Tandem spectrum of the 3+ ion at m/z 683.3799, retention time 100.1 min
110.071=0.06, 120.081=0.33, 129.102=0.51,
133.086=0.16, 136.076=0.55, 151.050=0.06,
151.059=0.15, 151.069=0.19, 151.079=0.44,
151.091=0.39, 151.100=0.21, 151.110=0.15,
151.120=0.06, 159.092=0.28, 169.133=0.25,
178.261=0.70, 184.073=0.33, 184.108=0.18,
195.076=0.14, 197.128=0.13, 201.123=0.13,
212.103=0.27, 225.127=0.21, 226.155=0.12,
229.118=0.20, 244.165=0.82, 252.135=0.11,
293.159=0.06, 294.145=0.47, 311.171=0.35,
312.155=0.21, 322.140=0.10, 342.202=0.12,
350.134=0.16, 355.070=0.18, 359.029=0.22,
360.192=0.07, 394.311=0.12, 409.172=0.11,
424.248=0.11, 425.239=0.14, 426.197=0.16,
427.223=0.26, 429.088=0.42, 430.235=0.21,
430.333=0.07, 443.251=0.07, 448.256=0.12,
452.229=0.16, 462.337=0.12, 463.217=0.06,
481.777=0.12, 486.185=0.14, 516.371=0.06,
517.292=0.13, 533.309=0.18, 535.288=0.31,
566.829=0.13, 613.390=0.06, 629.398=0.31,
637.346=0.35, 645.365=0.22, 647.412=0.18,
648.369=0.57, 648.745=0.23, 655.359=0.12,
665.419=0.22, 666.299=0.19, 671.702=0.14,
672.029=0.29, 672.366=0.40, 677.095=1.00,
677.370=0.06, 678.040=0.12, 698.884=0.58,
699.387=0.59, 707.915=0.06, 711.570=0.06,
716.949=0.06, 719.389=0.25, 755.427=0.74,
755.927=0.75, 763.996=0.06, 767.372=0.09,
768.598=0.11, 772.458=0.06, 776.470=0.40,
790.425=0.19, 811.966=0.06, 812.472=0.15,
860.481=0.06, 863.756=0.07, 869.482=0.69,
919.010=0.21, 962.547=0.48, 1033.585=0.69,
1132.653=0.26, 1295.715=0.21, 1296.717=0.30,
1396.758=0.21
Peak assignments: y2 244.165, y4 448.256, y5 535.288, y6 648.369, y7 776.470, y8 962.547, y8^2 481.777, y9 1033.585, y9^2 517.292, y10 1132.653, y10^2 566.829, y11 1295.715, y12 1396.758, y12^2 698.884, y13^2 755.427, y14^2 811.966, y15^2 869.482, y16^2 919.010, y17^3 645.365, b2 212.103, b3 311.171, b4 426.197, y1-H2O 129.102, y2-H2O 226.155, y15-H2O^2 860.481, b2-NH3 195.076, b3-H2O 293.159, b3-NH3 294.145, b4-NH3 409.172, a2 184.108, precursor-H2O^3 677.370, int PV-CO 169.133, int PV 197.128, int LS 201.123, int DI 229.118, int PVD 312.155, int DIL 342.202, int PVDI 425.239, int DILT 443.251, immonium F 120.081, immonium Y 136.076, immonium W 159.092, y12^2 isotope 699.387, y13^2 isotope 755.927, y11 isotope 1296.717
Sequences that fit:
1. NPVDILTYVAWKLSGFPK: 50%
2. NPVDILTYVAWKISGFPK: 50%
The sequence fits with Ile and with Leu.
Observed mass: 2047.118 Da

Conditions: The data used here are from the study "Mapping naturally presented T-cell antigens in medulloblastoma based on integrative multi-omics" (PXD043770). organism=Homo sapiens. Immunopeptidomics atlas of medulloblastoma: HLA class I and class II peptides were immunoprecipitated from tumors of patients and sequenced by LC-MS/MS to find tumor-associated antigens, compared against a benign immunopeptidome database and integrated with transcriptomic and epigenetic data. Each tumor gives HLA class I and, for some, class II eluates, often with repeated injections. Recorded for this sample: material: brain tumor tissue; clinical group: medulloblastoma; extract: HLA class II immunoprecipitation (Tü39 and L243). No protease was added before measurement. Instrument: Orbitrap Fusion Lumos, HCD.